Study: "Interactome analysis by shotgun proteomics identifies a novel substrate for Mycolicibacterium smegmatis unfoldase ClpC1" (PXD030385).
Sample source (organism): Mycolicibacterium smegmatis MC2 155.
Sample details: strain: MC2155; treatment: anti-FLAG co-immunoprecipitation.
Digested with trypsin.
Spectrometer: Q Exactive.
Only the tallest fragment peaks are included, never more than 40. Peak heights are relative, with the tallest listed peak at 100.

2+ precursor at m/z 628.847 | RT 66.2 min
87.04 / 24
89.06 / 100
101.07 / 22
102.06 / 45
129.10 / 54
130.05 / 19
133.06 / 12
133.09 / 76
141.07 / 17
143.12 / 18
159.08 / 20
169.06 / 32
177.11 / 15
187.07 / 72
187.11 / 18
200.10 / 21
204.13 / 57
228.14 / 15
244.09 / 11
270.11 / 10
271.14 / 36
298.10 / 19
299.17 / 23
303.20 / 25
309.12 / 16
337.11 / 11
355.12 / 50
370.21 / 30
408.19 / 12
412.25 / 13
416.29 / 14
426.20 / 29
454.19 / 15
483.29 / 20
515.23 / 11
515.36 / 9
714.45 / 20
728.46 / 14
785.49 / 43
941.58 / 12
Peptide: no confident match
Measured neutral mass: 1255.679 Da